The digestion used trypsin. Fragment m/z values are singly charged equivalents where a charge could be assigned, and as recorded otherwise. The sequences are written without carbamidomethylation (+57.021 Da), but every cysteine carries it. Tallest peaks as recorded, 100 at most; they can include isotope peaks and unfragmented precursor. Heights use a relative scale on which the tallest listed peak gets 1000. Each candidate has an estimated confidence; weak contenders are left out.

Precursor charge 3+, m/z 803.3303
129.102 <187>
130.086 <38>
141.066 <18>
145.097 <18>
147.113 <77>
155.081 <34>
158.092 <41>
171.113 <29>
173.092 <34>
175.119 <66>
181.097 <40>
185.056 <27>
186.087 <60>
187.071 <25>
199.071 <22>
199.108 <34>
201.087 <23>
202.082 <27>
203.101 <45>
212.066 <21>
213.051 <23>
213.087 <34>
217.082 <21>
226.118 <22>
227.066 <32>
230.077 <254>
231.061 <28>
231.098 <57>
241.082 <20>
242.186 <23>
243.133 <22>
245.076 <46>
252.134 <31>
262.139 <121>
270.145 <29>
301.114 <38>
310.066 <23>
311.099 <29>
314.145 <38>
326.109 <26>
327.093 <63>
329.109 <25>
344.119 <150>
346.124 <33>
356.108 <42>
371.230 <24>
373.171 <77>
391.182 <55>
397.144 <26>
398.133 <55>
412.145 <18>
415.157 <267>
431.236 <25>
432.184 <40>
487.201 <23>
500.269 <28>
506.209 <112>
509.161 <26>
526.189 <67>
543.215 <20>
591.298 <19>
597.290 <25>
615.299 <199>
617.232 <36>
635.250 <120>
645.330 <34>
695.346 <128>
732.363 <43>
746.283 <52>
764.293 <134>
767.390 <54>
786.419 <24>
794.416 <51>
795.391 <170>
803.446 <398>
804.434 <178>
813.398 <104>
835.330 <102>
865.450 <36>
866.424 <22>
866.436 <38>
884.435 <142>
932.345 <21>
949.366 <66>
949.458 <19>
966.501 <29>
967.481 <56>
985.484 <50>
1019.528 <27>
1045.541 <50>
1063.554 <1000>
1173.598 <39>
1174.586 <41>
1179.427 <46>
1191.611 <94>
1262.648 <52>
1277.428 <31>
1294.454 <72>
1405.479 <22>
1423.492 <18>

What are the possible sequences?
- KLEEDPTATEDDDNAEEDEDK 99%

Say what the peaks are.
129.102 -> y1-H2O | 130.086 -> y1-NH3 | 147.113 -> y1 | 242.186 -> b2 | 252.134 -> PTA-H2O internal | 262.139 -> y2 | 270.145 -> PTA internal | 301.114 -> DNA internal | 346.124 -> TED internal | 371.230 -> b3 | 373.171 -> y3-H2O | 391.182 -> y3 | 487.201 -> LEED internal | 500.269 -> b4 | 506.209 -> y4 | 597.290 -> b5-H2O | 615.299 -> b5 | 635.250 -> y5 | 746.283 -> y6-H2O | 764.293 -> y6 | 795.391 -> b7-H2O | 813.398 -> b7 | 835.330 -> y7 | 866.424 -> b8-H2O | 884.435 -> b8 | 932.345 -> y8-NH3 | 949.366 -> y8 | 985.484 -> b9 | 1179.427 -> y10 | 1277.428 -> y11-NH3 | 1294.454 -> y11 | 1405.479 -> y12-H2O | 1423.492 -> y12